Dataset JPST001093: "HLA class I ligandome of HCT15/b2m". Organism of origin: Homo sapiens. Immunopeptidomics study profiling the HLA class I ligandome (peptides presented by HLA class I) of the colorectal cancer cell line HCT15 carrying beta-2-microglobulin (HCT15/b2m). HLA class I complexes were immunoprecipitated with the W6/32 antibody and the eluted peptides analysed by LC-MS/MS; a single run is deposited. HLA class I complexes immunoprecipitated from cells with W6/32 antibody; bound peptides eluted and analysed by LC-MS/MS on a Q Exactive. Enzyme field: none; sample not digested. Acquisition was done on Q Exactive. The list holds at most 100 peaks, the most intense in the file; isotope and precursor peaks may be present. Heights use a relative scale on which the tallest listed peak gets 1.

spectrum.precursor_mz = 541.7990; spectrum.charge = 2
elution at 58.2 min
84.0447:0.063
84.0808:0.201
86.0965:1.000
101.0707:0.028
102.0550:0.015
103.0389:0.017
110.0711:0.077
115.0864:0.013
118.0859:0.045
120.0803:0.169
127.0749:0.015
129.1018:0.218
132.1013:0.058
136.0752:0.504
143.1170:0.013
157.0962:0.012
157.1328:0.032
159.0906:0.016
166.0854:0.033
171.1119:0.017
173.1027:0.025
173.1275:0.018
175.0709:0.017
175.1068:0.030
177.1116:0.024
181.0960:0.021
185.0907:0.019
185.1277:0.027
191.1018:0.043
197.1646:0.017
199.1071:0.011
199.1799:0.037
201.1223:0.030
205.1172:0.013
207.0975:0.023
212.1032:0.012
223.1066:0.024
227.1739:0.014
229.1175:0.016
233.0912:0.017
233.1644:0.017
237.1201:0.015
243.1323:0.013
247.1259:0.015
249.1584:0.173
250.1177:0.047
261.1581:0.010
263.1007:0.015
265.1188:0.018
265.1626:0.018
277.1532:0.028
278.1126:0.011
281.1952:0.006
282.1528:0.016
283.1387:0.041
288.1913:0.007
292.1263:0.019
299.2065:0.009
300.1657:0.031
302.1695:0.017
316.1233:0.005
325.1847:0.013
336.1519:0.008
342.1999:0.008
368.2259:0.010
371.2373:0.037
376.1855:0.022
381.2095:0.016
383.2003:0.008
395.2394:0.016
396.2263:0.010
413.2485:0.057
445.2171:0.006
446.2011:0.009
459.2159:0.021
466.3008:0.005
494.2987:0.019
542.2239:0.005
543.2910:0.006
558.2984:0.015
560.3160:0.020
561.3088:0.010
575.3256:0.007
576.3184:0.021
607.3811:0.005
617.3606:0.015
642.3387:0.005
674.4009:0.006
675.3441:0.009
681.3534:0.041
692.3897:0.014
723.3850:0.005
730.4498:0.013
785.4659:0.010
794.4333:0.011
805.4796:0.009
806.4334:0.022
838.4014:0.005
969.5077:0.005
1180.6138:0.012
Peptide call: IYNGKLFDL (strong, 95%)
Formula: C52H79N11O14 | Calculated mass: 1081.5808 Da | Mass error: +2.4 ppm | Share of listed intensity explained: 61% | Bonds covered: 6 of 8 | Source protein: Kinesin-like protein KIF2C (KIF2C, Q99661) | Position in protein: 404-412 | Observed mass: 1081.583 Da | Residues the ladder does not order: G4-K5, L6-F7
Marked peaks: 86.10: Imm-L/I; 136.08: Imm-Y; 84.08: Imm-K-NH3; 249.16: a2; 120.08: Imm-F; 132.10: y1; 413.25: internal NGKL; 250.12: internal YN-CO; 300.17: internal NGK; 277.15: b2; 806.43: y7; 376.19: y3-H2O; 576.32: b5; 233.16: internal LF-CO; 229.12: y2-H2O; 263.10: internal FD; 617.36: y5-H2O; 247.13: y2; 558.30: b5-H2O; 692.39: y6; 278.11: internal YN; 261.16: internal LF; 299.21: internal GKL; 969.51: y8